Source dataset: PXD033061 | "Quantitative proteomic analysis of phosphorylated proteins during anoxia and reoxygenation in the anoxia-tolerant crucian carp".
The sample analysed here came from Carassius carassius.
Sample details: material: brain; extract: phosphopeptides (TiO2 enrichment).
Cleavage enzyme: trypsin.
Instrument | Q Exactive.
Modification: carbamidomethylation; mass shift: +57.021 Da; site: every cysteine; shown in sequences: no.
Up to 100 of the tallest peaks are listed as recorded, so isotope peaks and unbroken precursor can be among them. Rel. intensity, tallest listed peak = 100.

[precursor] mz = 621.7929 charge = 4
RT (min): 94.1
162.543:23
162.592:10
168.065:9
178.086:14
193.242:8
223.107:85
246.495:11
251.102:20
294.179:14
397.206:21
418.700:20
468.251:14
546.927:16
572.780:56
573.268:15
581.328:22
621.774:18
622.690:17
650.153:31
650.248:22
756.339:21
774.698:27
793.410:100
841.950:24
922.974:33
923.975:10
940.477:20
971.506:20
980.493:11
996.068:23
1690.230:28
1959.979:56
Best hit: YSDCNYNTIREKFPDISSFK
Reliability: 0.90
PTMs: only the fixed ones; Elemental formula: C110H162N28O36S; Calculated monoisotopic mass: 2483.1427 Da; Precursor mass error: -0.1 ppm; Share of listed intensity explained: 43%; Cleavages seen: 7 of 19; Source protein: MAC-inhibitory protein (cd59a, A0A6P6PQV0); Position in protein: 63-82
Marked peaks: [(223.107, "a2+"), (251.102, "b2+"), (294.179, "y2+"), (397.206, "y7++"), (468.251, "y4+"), (581.328, "y5+"), (793.410, "y7+"), (922.974, "y15++"), (940.477, "y8+"), (971.506, "y16-NH3++")]